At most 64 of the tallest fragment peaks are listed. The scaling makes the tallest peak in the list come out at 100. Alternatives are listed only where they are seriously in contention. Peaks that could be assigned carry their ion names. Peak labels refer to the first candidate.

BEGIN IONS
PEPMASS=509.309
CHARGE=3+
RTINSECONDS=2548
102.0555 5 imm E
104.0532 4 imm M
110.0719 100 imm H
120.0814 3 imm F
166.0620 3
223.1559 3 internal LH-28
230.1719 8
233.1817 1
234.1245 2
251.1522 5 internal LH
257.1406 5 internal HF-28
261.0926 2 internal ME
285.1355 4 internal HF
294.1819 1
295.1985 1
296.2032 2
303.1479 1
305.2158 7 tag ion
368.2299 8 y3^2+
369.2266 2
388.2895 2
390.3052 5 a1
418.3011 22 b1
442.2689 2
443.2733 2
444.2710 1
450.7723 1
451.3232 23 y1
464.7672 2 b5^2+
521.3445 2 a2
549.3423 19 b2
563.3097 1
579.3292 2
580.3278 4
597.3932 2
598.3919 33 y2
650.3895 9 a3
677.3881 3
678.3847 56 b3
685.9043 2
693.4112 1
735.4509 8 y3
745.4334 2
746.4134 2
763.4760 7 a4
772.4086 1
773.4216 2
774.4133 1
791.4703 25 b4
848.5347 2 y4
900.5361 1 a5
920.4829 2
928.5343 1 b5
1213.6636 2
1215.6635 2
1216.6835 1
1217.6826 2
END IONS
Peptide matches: {"[+304.2071]-LMELHFK[+304.2071]": 0.99}
Mods: a TMTpro tag on the N-terminus and a TMTpro tag on K7 | Calculated mass: 1524.8984 Da | Bonds covered: 6 of 6 | Protein match: Beta-catenin-like protein 1 (Ctnnbl1, Q9CWL8) | Location: 441-447 | Organism: Mus musculus | Residues the ladder does not order: none

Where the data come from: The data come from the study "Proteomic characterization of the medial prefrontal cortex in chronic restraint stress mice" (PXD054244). Species of origin: Mus musculus. Sample conditions: material: medial prefrontal cortex. The protease used was trypsin. What were the spectra measured on? Orbitrap Fusion Lumos.